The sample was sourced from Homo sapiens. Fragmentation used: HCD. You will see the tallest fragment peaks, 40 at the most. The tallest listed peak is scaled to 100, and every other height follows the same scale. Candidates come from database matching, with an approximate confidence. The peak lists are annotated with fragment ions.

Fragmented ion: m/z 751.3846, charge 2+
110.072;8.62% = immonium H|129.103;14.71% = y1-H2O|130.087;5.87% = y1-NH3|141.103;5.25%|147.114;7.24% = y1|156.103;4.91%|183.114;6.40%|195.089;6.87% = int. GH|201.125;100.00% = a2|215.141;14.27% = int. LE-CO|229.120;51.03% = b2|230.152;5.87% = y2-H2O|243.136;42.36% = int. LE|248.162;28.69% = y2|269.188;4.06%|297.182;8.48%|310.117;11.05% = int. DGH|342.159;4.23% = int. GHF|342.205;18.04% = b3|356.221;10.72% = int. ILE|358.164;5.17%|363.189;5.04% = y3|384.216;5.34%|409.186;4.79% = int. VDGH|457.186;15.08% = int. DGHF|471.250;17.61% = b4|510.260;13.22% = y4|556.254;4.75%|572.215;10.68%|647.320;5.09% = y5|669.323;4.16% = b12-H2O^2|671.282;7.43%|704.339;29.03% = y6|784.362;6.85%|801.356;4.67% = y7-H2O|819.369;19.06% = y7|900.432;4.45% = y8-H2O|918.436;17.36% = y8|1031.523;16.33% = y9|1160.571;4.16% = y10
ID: DILELVDGHFDTK (confident, 99%)
Theoretical neutral mass: 1500.7460 Da; Explained intensity: 88%; Protein: Enolase-phosphatase E1 (ENOPH1, Q9UHY7); Location: 171-183; Taxon: Homo sapiens; Residues the ladder does not order: D1-I2